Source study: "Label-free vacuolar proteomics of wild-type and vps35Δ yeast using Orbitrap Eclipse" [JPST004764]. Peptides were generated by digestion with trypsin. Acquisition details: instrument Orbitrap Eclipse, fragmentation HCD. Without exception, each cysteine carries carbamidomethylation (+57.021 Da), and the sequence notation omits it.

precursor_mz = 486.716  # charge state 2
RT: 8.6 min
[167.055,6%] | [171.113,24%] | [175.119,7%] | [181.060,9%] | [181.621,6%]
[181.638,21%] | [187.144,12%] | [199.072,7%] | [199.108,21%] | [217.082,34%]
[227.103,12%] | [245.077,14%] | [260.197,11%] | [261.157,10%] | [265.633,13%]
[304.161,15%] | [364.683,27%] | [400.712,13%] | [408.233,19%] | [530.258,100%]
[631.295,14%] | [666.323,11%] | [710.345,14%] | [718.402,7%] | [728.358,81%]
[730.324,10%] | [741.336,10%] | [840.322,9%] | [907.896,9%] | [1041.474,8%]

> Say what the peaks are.
175.119: y(1) +R
304.161: y(2) +E
530.258: y(4) +PE
265.633: y(4)^2
728.358: y(6) +PT
364.683: y(6)^2
245.077: b(2) +DE
710.345: y(6)-18
217.082: a(2)
171.113: internal-PT-28
199.108: internal-PT
227.103: internal-EP

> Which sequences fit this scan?
DEPTPEER (high)

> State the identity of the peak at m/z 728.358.
For m/z 728.358, the assignment is y(6): the last 6 residues (PTPEER), charge 1+.